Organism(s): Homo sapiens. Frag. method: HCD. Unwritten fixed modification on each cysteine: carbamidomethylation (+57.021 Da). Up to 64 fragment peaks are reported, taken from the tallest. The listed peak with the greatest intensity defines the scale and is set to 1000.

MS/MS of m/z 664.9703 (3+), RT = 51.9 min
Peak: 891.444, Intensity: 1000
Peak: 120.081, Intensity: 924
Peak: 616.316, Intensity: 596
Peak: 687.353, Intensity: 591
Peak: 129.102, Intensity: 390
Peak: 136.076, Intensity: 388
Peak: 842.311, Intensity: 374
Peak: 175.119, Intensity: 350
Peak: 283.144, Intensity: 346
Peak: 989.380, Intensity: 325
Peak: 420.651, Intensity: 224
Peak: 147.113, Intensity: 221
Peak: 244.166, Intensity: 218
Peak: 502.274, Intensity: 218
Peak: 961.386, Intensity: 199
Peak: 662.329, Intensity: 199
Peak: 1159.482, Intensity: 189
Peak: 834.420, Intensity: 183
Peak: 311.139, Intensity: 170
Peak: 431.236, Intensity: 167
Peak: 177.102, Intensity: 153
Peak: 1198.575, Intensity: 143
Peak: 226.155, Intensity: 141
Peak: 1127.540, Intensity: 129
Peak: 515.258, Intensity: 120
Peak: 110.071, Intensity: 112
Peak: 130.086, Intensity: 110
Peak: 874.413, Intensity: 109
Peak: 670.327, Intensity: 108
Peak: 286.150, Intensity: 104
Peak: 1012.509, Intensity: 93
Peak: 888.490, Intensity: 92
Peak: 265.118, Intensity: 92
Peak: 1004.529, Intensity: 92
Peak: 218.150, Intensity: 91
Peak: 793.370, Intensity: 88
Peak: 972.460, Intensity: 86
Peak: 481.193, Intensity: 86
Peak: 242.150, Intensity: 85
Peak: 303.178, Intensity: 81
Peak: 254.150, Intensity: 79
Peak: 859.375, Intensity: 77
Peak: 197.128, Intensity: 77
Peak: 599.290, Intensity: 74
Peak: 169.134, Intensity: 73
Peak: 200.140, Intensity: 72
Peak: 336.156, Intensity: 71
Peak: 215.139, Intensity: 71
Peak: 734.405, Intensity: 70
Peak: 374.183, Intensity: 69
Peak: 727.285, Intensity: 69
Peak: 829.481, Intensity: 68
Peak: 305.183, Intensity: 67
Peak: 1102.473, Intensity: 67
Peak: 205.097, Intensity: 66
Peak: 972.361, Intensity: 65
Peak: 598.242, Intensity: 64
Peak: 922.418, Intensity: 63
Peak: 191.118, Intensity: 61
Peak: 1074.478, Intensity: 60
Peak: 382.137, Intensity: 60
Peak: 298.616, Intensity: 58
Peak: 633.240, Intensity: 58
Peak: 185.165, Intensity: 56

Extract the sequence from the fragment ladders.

The 3+ precursor ion, m/z 664.9703, has neutral mass 1991.889 Da.

y ladder from the C-terminus, baseline water + proton = 19.018:
y1 175.119: +156.101 = R
y2 303.178: +128.059 = Q
y3 431.236: +128.058 = Q
y4 502.274: +71.038 = A
y5 616.316: +114.042 = N
y6 687.353: +71.037 = A
y7 834.420: +147.067 = F
y8 891.444: +57.024 = G
y9 1004.529: +113.085 = L/I
End of the y ladder to MH+: 988.37 = a gap, not read here

Reading the b ions from the N-terminus, with a proton (1.007) as the start:
b(n) 598.242: +597.235 = a gap, not read here
b(n) 727.285: +129.043 = E
b(n) 842.311: +115.026 = D
b(n) 989.380: +147.069 = F
b(n) 1102.473: +113.093 = L/I
b(n) 1159.482: +57.009 = G

These steps get as far as <597.235>EDFLGFANAQQR, leaving the gaps open. Each L may be isoleucine.

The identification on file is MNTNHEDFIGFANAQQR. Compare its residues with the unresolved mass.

597.235 = MNTNH (calculated 597.233)
The peptide's calculated mass is 1991.891 Da.

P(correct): 0.99
Marked peaks:
* 110.071 = H immonium
* 120.081 = F immonium
* 175.119 = y1
* 177.102 = internal GF-CO
* 205.097 = internal GF
* 286.150 = y2-NH3
* 303.178 = y2
* 382.137 = internal HED
* 431.236 = y3
* 502.274 = y4
* 598.242 = b5
* 599.290 = y5-NH3
* 616.316 = y5
* 670.327 = y6-NH3
* 687.353 = y6
* 727.285 = b6
* 834.420 = y7
* 842.311 = b7
* 874.413 = y15++
* 891.444 = y8
* 961.386 = a8
* 972.361 = b8-NH3
* 989.380 = b8
* 1004.529 = y9
* 1102.473 = b9
* 1159.482 = b10